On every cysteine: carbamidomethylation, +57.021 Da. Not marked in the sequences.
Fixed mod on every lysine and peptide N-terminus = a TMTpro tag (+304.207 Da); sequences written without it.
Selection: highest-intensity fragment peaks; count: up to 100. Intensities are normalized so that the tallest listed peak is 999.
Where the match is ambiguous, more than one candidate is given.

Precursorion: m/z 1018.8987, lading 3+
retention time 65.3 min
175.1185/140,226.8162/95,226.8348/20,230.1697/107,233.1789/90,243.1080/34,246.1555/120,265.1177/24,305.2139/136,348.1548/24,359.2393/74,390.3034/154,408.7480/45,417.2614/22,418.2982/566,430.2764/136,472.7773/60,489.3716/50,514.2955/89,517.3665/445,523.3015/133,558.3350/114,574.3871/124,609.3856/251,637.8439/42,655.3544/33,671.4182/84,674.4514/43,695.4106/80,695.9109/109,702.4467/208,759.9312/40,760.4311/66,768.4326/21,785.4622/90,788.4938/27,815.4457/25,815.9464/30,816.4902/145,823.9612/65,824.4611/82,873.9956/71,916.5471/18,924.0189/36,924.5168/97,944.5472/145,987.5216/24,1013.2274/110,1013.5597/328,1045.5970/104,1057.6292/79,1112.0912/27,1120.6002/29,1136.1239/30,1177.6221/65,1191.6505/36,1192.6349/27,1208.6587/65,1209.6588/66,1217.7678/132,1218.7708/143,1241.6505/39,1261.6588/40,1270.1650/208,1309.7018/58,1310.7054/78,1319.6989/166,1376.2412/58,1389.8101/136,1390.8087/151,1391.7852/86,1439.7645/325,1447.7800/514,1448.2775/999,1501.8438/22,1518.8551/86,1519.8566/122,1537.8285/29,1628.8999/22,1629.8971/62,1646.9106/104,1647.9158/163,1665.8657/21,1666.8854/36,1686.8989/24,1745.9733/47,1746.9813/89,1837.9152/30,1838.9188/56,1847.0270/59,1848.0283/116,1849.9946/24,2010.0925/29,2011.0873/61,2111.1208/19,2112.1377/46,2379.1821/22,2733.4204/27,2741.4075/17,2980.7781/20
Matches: {"LVGQNQTYTVQEGDKNLQAIAR": 0.99}
Backbone bonds with an ion: 20 of 21; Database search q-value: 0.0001
Annotation: 175.12 (y1+); 246.16 (y2+); 359.24 (y3+); 430.28 (y4+); 558.34 (y5+); 671.42 (y6+); 785.46 (y7+); 1217.77 (y8+); 609.39 (y8++); 1389.81 (y10+); 695.41 (y10++); 1518.86 (y11+); 759.93 (y11++); 1646.91 (y12+); 823.96 (y12++); 1745.97 (y13+); 1847.03 (y14+); 924.02 (y14++); 2010.09 (y15+); 2111.12 (y16+); 418.30 (b1+); 517.37 (b2+); 574.39 (b3+); 702.45 (b4+); 816.49 (b5+); 944.55 (b6+); 1045.60 (b7+); 1208.66 (b8+); 1309.70 (b9+); 1665.87 (b12+); 1837.92 (b14+); 1192.63 (b16++); 768.43 (y7-NH3+); 1628.90 (y12-H2O+); 1629.90 (y12-NH3+); 815.45 (y12-NH3++); 390.30 (a1+); 489.37 (a2+); 674.45 (a4+); 788.49 (a5+); 916.55 (a6+); 1013.23 (precursor-NH3+++); 243.11 (int QN); 265.12 (int TY); 305.21 (whole tag); 695.91 (y10++ M+1); 760.43 (y11++ M+1); 815.95 (y12-NH3++ M+1); 824.46 (y12++ M+1); 1013.56 (precursor-NH3+++ M+1); 1209.66 (b8+ M+1); 1218.77 (y8+ M+1); 1310.71 (b9+ M+1); 1390.81 (y10+ M+1); 1519.86 (y11+ M+1); 1647.92 (y12+ M+1); 1746.98 (y13+ M+1); 1838.92 (b14+ M+1); 1848.03 (y14+ M+1); 2011.09 (y15+ M+1); 2112.14 (y16+ M+1)

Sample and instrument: Proteins were cut into peptides with trypsin. Mass spectrometer: Orbitrap Fusion Lumos.